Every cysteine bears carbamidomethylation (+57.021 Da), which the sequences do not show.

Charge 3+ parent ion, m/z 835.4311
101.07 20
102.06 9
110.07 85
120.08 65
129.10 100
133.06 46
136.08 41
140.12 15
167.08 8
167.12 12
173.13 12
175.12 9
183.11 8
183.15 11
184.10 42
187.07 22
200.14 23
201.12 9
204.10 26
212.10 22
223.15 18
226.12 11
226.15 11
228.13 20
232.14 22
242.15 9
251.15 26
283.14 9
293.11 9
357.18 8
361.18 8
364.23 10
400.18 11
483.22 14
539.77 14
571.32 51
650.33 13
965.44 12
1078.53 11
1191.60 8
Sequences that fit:
  GHLDNISNNLLIGAINIENGK(succ)AN (40%)
Neutral mass: 2503.271 Da
What each peak is:
101.07 20 unknown
102.06 9 imm. E
110.07 85 imm. H
120.08 65 unknown
129.10 100 unknown
133.06 46 y1
136.08 41 unknown
140.12 15 unknown
167.08 8 unknown
167.12 12 unknown
173.13 12 unknown
175.12 9 unknown
183.11 8 unknown
183.15 11 unknown
184.10 42 unknown
187.07 22 y2-17
200.14 23 unknown
201.12 9 unknown
204.10 26 y2
212.10 22 b4(2+)
223.15 18 unknown
226.12 11 unknown
226.15 11 unknown
228.13 20 unknown
232.14 22 unknown
242.15 9 int IGA
251.15 26 unknown
283.14 9 unknown
293.11 9 unknown
357.18 8 int NIE
361.18 8 unknown
364.23 10 unknown
400.18 11 int NGK(succ)
483.22 14 b9(2+)
539.77 14 b10(2+)
571.32 51 unknown
650.33 13 b6
965.44 12 b9
1078.53 11 b10
1191.60 8 b11

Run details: The biological source of the sample is Mus musculus. Brain tissue lysed in urea buffer with nicotinamide and trichostatin A, trypsin-digested, succinyllysine peptides enriched with antibody beads, C18 ZipTip desalting; EASY-nLC 1200 reverse-phase gradient, Q Exactive HF(-X) data-dependent HCD, label-free quantification. Sample conditions: strain: C57BL/6; material: brain tissue; treatment: sham (saline injection); time: 3 days after surgery; extract: succinyllysine-enriched peptides. Cleaved with trypsin. The measurements used Q Exactive HF as the mass spectrometer and HCD for fragmentation.